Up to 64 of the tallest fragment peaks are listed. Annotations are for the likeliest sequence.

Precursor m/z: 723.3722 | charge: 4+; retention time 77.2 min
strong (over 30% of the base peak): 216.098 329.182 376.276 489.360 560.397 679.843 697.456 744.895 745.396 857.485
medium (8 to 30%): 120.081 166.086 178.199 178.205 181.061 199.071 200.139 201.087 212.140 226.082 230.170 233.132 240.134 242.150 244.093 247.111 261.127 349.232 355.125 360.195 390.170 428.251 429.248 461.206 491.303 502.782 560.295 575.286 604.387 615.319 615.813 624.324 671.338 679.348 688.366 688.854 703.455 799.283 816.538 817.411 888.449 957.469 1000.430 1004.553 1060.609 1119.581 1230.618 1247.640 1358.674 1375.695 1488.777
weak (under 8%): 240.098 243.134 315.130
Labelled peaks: [(376.276, "y1"), (560.397, "y3"), (489.360, "y2"), (216.098, "b2"), (697.456, "y4"), (679.843, "y9-NH3 2+"), (745.396, "y10 2+ M+1"), (744.895, "y10 2+"), (857.485, "y5"), (329.182, "b3"), (1119.581, "y7"), (615.813, "y8-NH3 2+"), (679.348, "y9-H2O 2+"), (1004.553, "y6"), (360.195, "int. IVM(+15.99)"), (575.286, "b5"), (349.232, "y4 2+"), (244.093, "int. EN"), (230.170, "cleaved tag"), (817.411, "b7"), (688.366, "b6"), (615.319, "y8-H2O 2+"), (247.111, "int. VM(+15.99)"), (226.082, "int. EN-H2O"), (428.251, "b4"), (261.127, "int. M(+15.99)L"), (120.081, "imm. F"), (502.782, "y6 2+"), (624.324, "y8 2+"), (429.248, "y5 2+"), (1247.640, "y8"), (201.087, "int. EA"), (390.170, "int. M(+15.99)LE"), (242.150, "int. QI"), (1230.618, "y8-NH3"), (233.132, "int. M(+15.99)L-CO"), (1375.695, "y9"), (888.449, "b8"), (560.295, "y7 2+"), (957.469, "b9-H2O"), (461.206, "int. M(+15.99)LEA"), (671.338, "b6-NH3"), (199.071, "b2-NH3"), (1488.777, "y10"), (1358.674, "y9-NH3"), (315.130, "int. AEN"), (243.134, "int. LE")]
Leading candidate: SQIVM(+15.99)LEASAENILQQDFC(+57.02)HAIK(+229.16)
Confidence: 99%
Elemental formula: C122[13C]4H205N32[15N]O40S2 | Mass error: +1.0 ppm | Share of listed intensity explained: 82% | Bond coverage: 17 of 22 | Taxon: Mus musculus

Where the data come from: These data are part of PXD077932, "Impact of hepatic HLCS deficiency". Sample species: Mus musculus. Sample conditions: run type: fraction series; material: liver; genotype: Hlcs floxed; time: 24 h fasted; tmt mix: eGFP-injected control and iCre-injected Hlcs liver knockout; fraction: 14. For digestion, trypsin was used. These are HCD spectra acquired on Orbitrap Fusion Lumos.